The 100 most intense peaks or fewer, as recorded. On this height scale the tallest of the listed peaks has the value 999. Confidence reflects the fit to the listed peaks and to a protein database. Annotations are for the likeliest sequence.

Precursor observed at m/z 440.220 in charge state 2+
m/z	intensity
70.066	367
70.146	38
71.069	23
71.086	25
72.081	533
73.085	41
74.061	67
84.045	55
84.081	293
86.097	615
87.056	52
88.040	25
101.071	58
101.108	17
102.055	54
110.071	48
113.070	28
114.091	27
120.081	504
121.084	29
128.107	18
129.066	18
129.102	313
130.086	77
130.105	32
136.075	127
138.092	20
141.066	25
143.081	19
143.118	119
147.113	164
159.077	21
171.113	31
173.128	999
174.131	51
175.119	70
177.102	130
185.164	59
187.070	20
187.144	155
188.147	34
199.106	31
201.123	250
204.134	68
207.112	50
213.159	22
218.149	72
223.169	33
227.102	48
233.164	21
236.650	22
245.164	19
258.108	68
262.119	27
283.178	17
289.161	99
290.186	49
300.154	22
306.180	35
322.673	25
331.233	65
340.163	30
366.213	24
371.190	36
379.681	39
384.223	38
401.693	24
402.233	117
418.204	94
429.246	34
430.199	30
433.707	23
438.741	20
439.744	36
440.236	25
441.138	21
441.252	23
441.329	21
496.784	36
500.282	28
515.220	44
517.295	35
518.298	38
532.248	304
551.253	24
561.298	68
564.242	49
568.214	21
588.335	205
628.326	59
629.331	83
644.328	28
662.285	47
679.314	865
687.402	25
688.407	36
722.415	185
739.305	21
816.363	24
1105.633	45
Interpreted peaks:
- y1 +R, 175.119
- y2 +N, 289.161
- y3 +E, 418.204
- y4 +N, 532.248
- y5 +F, 679.314
- y5^2, 340.163
- b2 +SL, 201.123
- y4-NH3, 515.220
- y5-NH3, 662.285
- a2, 173.128
- FN internal, 262.119
- immonium E-H2O, 84.045
- immonium L/I, 86.097
- immonium N, 87.056
- immonium E, 102.055
- immonium F, 120.081
- immonium F M+1, 121.084
- a2 M+1, 174.131
Plausible peptides:
- SLFNENR [almost certain, 98%]
Formula: C37H58N12O13; Intensity explained: 45%; Cleavages seen: 5 of 6; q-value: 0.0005; Protein match: Molecular chaperone HtpG (SAMN05444388_103243, A0A1M5KWR6); Position in protein: 364-370; Neutral mass: 878.425 Da; Order not shown by the fragments: S1-L2

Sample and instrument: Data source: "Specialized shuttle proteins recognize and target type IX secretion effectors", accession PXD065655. The sample analysed here came from Flavobacterium johnsoniae. Experimental condition: strain: CJ1827 (streptomycin-resistant derivative of ATCC 17061); material: cell lysate; medium: Casitone Yeast Extract (CYE); extract: anti-GFP co-immunoprecipitation after DSSO cross-linking. The digest was prepared with trypsin. Instrument used: Q Exactive Plus. Peaks come from MaxQuant's processed lists, in which most multiply charged fragments are given as 1+.